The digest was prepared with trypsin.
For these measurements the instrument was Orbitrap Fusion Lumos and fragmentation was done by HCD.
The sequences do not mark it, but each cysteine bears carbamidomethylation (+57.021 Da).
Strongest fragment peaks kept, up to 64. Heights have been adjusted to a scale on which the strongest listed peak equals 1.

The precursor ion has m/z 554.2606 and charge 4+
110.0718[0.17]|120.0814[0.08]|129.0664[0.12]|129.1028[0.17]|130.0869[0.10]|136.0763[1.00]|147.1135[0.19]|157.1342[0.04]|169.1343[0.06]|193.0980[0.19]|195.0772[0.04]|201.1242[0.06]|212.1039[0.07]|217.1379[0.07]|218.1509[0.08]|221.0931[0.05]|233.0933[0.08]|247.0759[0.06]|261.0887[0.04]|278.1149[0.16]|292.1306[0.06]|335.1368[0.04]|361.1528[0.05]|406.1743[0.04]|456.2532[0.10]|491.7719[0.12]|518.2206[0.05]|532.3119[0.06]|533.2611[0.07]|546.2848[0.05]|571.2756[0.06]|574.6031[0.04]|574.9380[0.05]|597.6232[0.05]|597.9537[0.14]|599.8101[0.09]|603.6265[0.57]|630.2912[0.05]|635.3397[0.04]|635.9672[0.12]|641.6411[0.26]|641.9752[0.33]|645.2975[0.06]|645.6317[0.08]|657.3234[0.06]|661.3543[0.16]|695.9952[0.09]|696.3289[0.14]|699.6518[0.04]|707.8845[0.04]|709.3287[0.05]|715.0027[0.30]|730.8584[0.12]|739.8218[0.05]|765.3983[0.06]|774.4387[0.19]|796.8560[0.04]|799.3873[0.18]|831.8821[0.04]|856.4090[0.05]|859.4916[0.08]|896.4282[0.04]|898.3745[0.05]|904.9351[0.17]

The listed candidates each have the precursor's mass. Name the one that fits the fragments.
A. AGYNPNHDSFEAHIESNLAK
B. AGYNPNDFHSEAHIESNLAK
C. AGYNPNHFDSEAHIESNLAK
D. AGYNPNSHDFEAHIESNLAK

AGYNPNHFDSEAHIESNLAK, option C.

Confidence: 99%
Annotated peaks: 136.0763 Y immonium | 603.6265 y16^3 | 641.9752 y17^3 M+1 | 715.0027 y19^3 | 641.6411 y17^3 | 774.4387 y7 | 193.0980 int(GY-CO) | 147.1135 y1 | 799.3873 y14^2 | 904.9351 y16^2 | 129.1028 y1-H2O | 110.0718 H immonium | 661.3543 y6 | 278.1149 int(YN) | 696.3289 y18^3 M+1 | 491.7719 y9^2 | 129.0664 b2 | 730.8584 y13^2 | 456.2532 y8^2 | 130.0869 y1-NH3 | 599.8101 y11^2 | 695.9952 y18^3 | 120.0814 F immonium | 218.1509 y2 | 212.1039 int(NP) | 533.2611 y14^3 | 657.3234 y12^2 | 571.2756 y15^3 | 201.1242 y2-NH3 | 292.1306 b3 | 532.3119 y5 | 221.0931 int(GY) | 856.4090 y15^2 | 335.1368 int(GYN) | 406.1743 b4 | 896.4282 y16-NH3^2